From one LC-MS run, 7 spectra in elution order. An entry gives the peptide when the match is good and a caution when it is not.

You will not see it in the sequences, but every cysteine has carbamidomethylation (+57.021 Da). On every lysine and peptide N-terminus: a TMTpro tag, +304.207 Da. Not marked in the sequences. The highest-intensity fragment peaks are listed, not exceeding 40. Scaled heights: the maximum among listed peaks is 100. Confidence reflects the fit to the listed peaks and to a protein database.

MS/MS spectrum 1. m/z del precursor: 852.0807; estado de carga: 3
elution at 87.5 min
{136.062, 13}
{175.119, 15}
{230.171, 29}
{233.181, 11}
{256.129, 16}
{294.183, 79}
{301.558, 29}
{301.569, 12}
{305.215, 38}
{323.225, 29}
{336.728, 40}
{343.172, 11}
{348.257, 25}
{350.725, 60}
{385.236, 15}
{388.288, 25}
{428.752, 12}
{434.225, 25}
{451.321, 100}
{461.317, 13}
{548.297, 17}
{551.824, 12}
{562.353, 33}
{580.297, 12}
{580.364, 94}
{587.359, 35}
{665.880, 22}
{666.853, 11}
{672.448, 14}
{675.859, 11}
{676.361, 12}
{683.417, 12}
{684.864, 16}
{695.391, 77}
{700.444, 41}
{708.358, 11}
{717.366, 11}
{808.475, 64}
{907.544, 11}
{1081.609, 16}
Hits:
#1 RGS(ph)IS(ph)SM(ox)SSVSSVLDEK with an M+1 precursor (moderate, 70%)
#2 RGS(ph)ISSM(ox)S(ph)SVSSVLDEK with an M+1 precursor (very weak, 10%)
#3 RGS(ph)ISSM(ox)SS(ph)VSSVLDEK with an M+1 precursor (very weak, 10%)
#4 RGS(ph)ISS(ph)M(ox)SSVSSVLDEK with an M+1 precursor (very weak, 5%)
The fragments leave the site open.
Fragment annotation (best match):
{136.062, 13} unknown
{175.119, 15} unknown
{230.171, 29} unknown
{233.181, 11} unknown
{256.129, 16} unknown
{294.183, 79} b3-H3PO4^2
{301.558, 29} unknown
{301.569, 12} unknown
{305.215, 38} tag ion
{323.225, 29} unknown
{336.728, 40} unknown
{343.172, 11} b3^2
{348.257, 25} unknown
{350.725, 60} b4-H3PO4^2
{385.236, 15} unknown
{388.288, 25} unknown
{428.752, 12} unknown
{434.225, 25} b5-H3PO4^2
{451.321, 100} y1
{461.317, 13} b1
{548.297, 17} unknown
{551.824, 12} unknown
{562.353, 33} y2-H2O
{580.297, 12} unknown
{580.364, 94} y2
{587.359, 35} b3-H3PO4
{665.880, 22} unknown
{666.853, 11} unknown
{672.448, 14} unknown
{675.859, 11} unknown
{676.361, 12} unknown
{683.417, 12} unknown
{684.864, 16} unknown
{695.391, 77} y3
{700.444, 41} b4-H3PO4
{708.358, 11} unknown
{717.366, 11} unknown
{808.475, 64} y4
{907.544, 11} y5
{1081.609, 16} y7

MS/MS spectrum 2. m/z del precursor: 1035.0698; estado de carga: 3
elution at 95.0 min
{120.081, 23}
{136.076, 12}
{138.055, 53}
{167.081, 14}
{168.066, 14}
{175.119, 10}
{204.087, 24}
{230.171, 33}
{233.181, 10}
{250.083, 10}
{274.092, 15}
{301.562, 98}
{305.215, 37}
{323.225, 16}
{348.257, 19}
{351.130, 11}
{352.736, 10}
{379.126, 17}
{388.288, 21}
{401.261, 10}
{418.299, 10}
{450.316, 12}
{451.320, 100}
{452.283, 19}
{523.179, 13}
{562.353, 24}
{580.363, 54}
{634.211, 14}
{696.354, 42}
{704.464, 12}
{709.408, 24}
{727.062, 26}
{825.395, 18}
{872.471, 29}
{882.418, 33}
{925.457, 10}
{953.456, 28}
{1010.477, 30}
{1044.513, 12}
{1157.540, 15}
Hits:
#1 FEDEGAGFEES(ph)S(ph)ET(ph)GDYEEK (strong, 90%)
Fragment annotation:
{120.081, 23} F immonium
{136.076, 12} Y immonium
{138.055, 53} unknown
{167.081, 14} unknown
{168.066, 14} unknown
{175.119, 10} unknown
{204.087, 24} unknown
{230.171, 33} unknown
{233.181, 10} unknown
{250.083, 10} unknown
{274.092, 15} unknown
{301.562, 98} unknown
{305.215, 37} tag ion
{323.225, 16} unknown
{348.257, 19} unknown
{351.130, 11} unknown
{352.736, 10} unknown
{379.126, 17} unknown
{388.288, 21} unknown
{401.261, 10} unknown
{418.299, 10} unknown
{450.316, 12} unknown
{451.320, 100} y1
{452.283, 19} b1
{523.179, 13} unknown
{562.353, 24} y2-H2O
{580.363, 54} y2
{634.211, 14} unknown
{696.354, 42} b3
{704.464, 12} unknown
{709.408, 24} y3
{727.062, 26} unknown
{825.395, 18} b4
{872.471, 29} y4
{882.418, 33} b5
{925.457, 10} a6
{953.456, 28} b6
{1010.477, 30} b7
{1044.513, 12} y6
{1157.540, 15} b8

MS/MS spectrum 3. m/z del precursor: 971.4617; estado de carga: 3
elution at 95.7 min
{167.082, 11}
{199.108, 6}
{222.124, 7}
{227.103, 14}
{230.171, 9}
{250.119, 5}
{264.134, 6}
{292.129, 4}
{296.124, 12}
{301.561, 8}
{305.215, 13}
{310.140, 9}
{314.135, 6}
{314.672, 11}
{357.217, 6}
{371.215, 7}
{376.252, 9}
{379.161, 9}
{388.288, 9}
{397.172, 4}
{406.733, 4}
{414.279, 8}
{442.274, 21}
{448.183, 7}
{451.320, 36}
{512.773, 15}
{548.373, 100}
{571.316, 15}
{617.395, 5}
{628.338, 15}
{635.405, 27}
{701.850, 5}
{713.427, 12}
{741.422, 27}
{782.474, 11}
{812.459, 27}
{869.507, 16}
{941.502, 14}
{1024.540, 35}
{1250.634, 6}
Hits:
#1 HEGLAET(ph)PETS(ph)PESLSFSPK with an M+1 precursor (moderate, 70%)
#2 HEGLAET(ph)PETSPES(ph)LSFSPK with an M+1 precursor (very weak, 15%)
#3 HEGLAET(ph)PET(ph)SPESLSFSPK with an M+1 precursor (very weak, 10%)
The fragments leave the site open.
Fragment annotation (best match):
{167.082, 11} unknown
{199.108, 6} int. PE-CO
{222.124, 7} unknown
{227.103, 14} int. PE
{230.171, 9} unknown
{250.119, 5} unknown
{264.134, 6} unknown
{292.129, 4} unknown
{296.124, 12} int. PES-H2O
{301.561, 8} unknown
{305.215, 13} tag ion
{310.140, 9} unknown
{314.135, 6} int. PES
{314.672, 11} b3^2
{357.217, 6} unknown
{371.215, 7} b4^2
{376.252, 9} unknown
{379.161, 9} unknown
{388.288, 9} unknown
{397.172, 4} unknown
{406.733, 4} b5^2
{414.279, 8} a1
{442.274, 21} b1
{448.183, 7} unknown
{451.320, 36} y1
{512.773, 15} b7-H3PO4^2
{548.373, 100} y2
{571.316, 15} b2
{617.395, 5} y3-H2O
{628.338, 15} b3
{635.405, 27} y3
{701.850, 5} unknown
{713.427, 12} a4
{741.422, 27} b4
{782.474, 11} y4
{812.459, 27} b5
{869.507, 16} y5
{941.502, 14} b6
{1024.540, 35} b7-H3PO4
{1250.634, 6} b9-H3PO4

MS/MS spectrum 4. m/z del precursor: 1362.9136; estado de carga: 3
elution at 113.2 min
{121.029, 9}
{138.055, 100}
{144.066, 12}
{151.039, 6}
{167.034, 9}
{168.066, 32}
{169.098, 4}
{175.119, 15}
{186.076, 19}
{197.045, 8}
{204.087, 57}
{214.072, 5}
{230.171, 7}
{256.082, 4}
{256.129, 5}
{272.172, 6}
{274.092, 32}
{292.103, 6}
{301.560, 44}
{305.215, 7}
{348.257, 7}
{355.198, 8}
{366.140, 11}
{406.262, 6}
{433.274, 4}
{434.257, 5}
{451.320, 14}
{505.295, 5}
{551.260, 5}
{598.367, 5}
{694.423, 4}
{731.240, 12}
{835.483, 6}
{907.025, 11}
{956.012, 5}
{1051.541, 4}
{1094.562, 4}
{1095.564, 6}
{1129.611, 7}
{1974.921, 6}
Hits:
#1 AEQSHEDSSSEDSDVETDGQASGGS(ph)DSGDWIFTIR with an M+1 precursor (very weak, 10%)
#2 AEQSHEDSSSEDS(ph)DVETDGQASGGSDSGDWIFTIR with an M+1 precursor (very weak, 10%)
#3 AEQSHEDS(ph)SSEDSDVETDGQASGGSDSGDWIFTIR with an M+1 precursor (very weak, 10%)
#4 AEQSHEDSSSEDSDVETDGQAS(ph)GGSDSGDWIFTIR with an M+1 precursor (very weak, 10%)
#5 something else (weak, 60%)
The fragments leave the site open.
Fragment annotation (best match):
{121.029, 9} unknown
{138.055, 100} unknown
{144.066, 12} unknown
{151.039, 6} unknown
{167.034, 9} unknown
{168.066, 32} unknown
{169.098, 4} unknown
{175.119, 15} y1
{186.076, 19} unknown
{197.045, 8} unknown
{204.087, 57} unknown
{214.072, 5} unknown
{230.171, 7} unknown
{256.082, 4} unknown
{256.129, 5} unknown
{272.172, 6} unknown
{274.092, 32} unknown
{292.103, 6} unknown
{301.560, 44} unknown
{305.215, 7} tag ion
{348.257, 7} a1
{355.198, 8} unknown
{366.140, 11} unknown
{406.262, 6} unknown
{433.274, 4} unknown
{434.257, 5} unknown
{451.320, 14} unknown
{505.295, 5} b2
{551.260, 5} b7^2
{598.367, 5} unknown
{694.423, 4} unknown
{731.240, 12} unknown
{835.483, 6} y6
{907.025, 11} unknown
{956.012, 5} unknown
{1051.541, 4} unknown
{1094.562, 4} y9
{1095.564, 6} y9 isotope
{1129.611, 7} unknown
{1974.921, 6} unknown

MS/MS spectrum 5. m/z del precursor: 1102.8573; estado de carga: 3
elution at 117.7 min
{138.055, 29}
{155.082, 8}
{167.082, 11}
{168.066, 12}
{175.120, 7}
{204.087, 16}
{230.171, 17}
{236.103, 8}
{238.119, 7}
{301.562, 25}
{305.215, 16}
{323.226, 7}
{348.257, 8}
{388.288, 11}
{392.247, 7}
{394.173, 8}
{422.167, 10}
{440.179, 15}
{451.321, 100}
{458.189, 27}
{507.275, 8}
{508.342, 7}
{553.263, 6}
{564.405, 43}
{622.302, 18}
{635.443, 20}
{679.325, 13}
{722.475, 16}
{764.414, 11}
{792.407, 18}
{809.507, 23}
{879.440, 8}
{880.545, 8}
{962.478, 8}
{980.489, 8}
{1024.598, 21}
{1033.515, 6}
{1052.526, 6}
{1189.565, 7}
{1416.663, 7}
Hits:
#1 SDDGLSTAS(ph)S(ph)PEPGTSDLVGSASSALK with an M+2 precursor (weak, 40%)
#2 SDDGLSTASS(ph)PEPGTS(ph)DLVGSASSALK with an M+2 precursor (very weak, 25%)
#3 SDDGLSTASS(ph)PEPGT(ph)SDLVGSASSALK with an M+2 precursor (very weak, 15%)
#4 SDDGLSTAS(ph)SPEPGTS(ph)DLVGSASSALK with an M+2 precursor (very weak, 5%)
#5 something else (very weak, 15%)
The fragments leave the site open.
Fragment annotation (best match):
{138.055, 29} unknown
{155.082, 8} int. PG
{167.082, 11} unknown
{168.066, 12} unknown
{175.120, 7} unknown
{204.087, 16} unknown
{230.171, 17} unknown
{236.103, 8} unknown
{238.119, 7} unknown
{301.562, 25} unknown
{305.215, 16} tag ion
{323.226, 7} unknown
{348.257, 8} unknown
{388.288, 11} unknown
{392.247, 7} b1
{394.173, 8} unknown
{422.167, 10} unknown
{440.179, 15} unknown
{451.321, 100} y1
{458.189, 27} int. PGTSD
{507.275, 8} b2
{508.342, 7} unknown
{553.263, 6} unknown
{564.405, 43} y2
{622.302, 18} b3
{635.443, 20} y3
{679.325, 13} b4
{722.475, 16} y4
{764.414, 11} a5
{792.407, 18} b5
{809.507, 23} y5
{879.440, 8} b6
{880.545, 8} y6
{962.478, 8} b7-H2O
{980.489, 8} b7
{1024.598, 21} y8
{1033.515, 6} b8-H2O
{1052.526, 6} unknown
{1189.565, 7} unknown
{1416.663, 7} unknown

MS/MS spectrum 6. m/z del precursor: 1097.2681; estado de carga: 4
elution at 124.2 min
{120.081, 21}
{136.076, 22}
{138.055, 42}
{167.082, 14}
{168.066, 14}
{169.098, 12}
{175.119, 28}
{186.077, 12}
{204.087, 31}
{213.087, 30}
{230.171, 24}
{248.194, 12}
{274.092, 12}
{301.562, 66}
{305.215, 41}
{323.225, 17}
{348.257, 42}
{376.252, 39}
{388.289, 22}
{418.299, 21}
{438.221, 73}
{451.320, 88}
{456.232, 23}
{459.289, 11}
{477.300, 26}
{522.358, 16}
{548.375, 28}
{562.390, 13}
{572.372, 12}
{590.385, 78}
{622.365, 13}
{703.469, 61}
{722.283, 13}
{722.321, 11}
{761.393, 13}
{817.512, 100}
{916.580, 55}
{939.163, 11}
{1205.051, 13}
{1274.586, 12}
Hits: no peptide assigned

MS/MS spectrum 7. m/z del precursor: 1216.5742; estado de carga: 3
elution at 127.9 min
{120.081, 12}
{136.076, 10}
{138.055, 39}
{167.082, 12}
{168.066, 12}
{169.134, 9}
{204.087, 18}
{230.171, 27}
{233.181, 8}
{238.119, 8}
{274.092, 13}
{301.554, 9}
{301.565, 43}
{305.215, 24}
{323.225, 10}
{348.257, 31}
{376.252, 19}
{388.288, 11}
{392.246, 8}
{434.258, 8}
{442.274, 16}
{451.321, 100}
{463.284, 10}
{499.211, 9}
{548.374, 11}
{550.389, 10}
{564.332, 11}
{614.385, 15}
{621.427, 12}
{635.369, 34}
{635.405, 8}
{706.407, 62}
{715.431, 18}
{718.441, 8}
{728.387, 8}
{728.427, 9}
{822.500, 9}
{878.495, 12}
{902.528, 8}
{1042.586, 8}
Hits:
#1 HSSADNLANEM(ox)TYIT(ph)ETEDVFYTYK with an M+1 precursor (very weak, 10%)
#2 HSSADNLANEM(ox)TYITET(ph)EDVFYTYK with an M+1 precursor (very weak, 10%)
#3 HSSADNLANEM(ox)T(ph)YITETEDVFYTYK with an M+1 precursor (very weak, 10%)
#4 HSSADNLANEM(ox)TY(ph)ITETEDVFYTYK with an M+1 precursor (very weak, 10%)
#5 something else (weak, 60%)
The fragments leave the site open.
Fragment annotation (best match):
{120.081, 12} F immonium
{136.076, 10} Y immonium
{138.055, 39} unknown
{167.082, 12} unknown
{168.066, 12} unknown
{169.134, 9} unknown
{204.087, 18} unknown
{230.171, 27} unknown
{233.181, 8} unknown
{238.119, 8} unknown
{274.092, 13} unknown
{301.554, 9} unknown
{301.565, 43} unknown
{305.215, 24} tag ion
{323.225, 10} unknown
{348.257, 31} unknown
{376.252, 19} unknown
{388.288, 11} unknown
{392.246, 8} unknown
{434.258, 8} unknown
{442.274, 16} b1
{451.321, 100} y1
{463.284, 10} unknown
{499.211, 9} unknown
{548.374, 11} unknown
{550.389, 10} unknown
{564.332, 11} unknown
{614.385, 15} y2
{621.427, 12} unknown
{635.369, 34} unknown
{635.405, 8} unknown
{706.407, 62} unknown
{715.431, 18} y3
{718.441, 8} unknown
{728.387, 8} unknown
{728.427, 9} unknown
{822.500, 9} unknown
{878.495, 12} y4
{902.528, 8} unknown
{1042.586, 8} unknown

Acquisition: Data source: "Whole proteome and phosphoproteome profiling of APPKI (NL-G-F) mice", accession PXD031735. Origin (species): Mus musculus. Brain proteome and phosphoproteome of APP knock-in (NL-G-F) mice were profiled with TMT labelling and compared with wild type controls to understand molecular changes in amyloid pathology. Sample conditions: material: brain. The digestion used trypsin. The spectra come from Q Exactive HF, and fragmentation was by HCD.